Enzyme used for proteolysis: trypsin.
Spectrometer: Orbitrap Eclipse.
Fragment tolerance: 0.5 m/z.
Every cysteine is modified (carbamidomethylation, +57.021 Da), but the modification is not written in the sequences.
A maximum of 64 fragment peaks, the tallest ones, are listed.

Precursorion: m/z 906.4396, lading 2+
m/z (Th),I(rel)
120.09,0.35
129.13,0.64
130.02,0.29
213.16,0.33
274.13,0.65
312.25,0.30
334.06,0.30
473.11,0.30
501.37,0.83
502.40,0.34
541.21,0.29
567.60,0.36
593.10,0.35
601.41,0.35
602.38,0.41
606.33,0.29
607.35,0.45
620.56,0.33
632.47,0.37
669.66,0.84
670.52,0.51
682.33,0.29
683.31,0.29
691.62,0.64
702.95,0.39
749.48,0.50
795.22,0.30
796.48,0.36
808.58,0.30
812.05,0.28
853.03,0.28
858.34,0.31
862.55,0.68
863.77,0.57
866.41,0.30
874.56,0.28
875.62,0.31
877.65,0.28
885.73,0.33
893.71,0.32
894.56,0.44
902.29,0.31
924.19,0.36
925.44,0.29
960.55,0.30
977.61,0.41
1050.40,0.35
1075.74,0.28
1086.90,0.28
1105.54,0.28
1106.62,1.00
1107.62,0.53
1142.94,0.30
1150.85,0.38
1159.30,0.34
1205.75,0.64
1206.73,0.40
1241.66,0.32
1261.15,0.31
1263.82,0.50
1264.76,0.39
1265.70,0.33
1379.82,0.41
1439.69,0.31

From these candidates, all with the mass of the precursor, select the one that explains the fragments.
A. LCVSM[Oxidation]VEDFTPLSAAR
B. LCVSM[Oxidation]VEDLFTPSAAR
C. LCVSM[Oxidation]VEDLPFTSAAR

LCVSM[Oxidation]VEDLFTPSAAR, listed as B.

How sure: 99%
Matched peaks:
120.09 imm F
274.13 b2
501.37 y5
502.40 y5 isotope
602.38 y6
607.35 b5
749.48 y7
862.55 y8
960.55 y9-NH3
977.61 y9
1106.62 y10
1107.62 y10 isotope
1205.75 y11
1206.73 y11 isotope
1439.69 y13